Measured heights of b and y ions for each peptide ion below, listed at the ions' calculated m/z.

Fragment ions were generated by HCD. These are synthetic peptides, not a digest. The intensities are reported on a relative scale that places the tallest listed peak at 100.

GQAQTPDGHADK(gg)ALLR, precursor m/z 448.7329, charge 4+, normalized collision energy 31
[
175.119  18 y1
186.087  58 b2
201.147  1 y3^2
257.124  17 b3
288.203  23 y2
346.533  2 y8^3
357.735  2 y5^2
385.183  3 b4
401.287  33 y3
436.234  33 y11^3
450.767  4 y7^2
469.916  5 y12^3
472.324  21 y4
486.231  2 b5
519.296  16 y8^2
547.807  26 y9^2
605.320  30 y10^2
653.847  100 y11^2
704.371  46 y12^2
714.462  11 y5
829.489  13 y6
900.526  18 y7
1037.585  2 y8
1094.607  3 y9
1209.633  2 y10
]

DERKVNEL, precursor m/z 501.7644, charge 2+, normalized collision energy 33
[
132.102  56 y1
245.077  20 b2
261.145  10 y2
314.674  14 b5^2
371.696  24 b6^2
379.730  23 y6^2
401.178  30 b3
436.217  74 b7^2
444.251  100 y7^2
529.273  41 b4
628.341  80 b5
742.384  80 b6
871.427  29 b7
]

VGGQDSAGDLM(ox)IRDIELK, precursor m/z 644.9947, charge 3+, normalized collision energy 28
[
147.113  8 y1
157.097  16 b2
214.119  3 b3
260.197  21 y2
342.177  8 b4
389.239  2 y3
457.204  6 b5
502.324  6 y4
573.831  13 y9^2
631.345  3 y10^2
659.855  42 y11^2
695.374  41 y12^2
716.330  1 b14^2
738.890  67 y13^2
773.452  1 y6
796.403  100 y14^2
837.394  1 b16^2
860.433  9 y15^2
888.943  28 y16^2
917.454  89 y17^2
1146.655  2 y9
]

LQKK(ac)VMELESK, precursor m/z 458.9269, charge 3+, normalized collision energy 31
[
147.113  42 y1
234.145  100 y2
242.150  22 b2
270.679  7 b4^2
363.187  22 y3
476.271  46 y4
540.350  25 b4
567.315  56 y9^2
605.314  73 y5
631.345  11 y10^2
639.419  11 b5
736.355  73 y6
835.423  41 y7
1005.529  28 y8
]

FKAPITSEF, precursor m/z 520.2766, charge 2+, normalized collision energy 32
[
166.086  100 y1
276.171  21 b2
295.129  9 y2
329.700  2 b6^2
347.208  16 b3
382.161  3 y3
483.209  9 y4
557.345  15 b5
658.392  11 b6
693.345  10 y6
745.424  15 b7
764.383  10 y7
874.467  20 b8
892.477  5 y8
]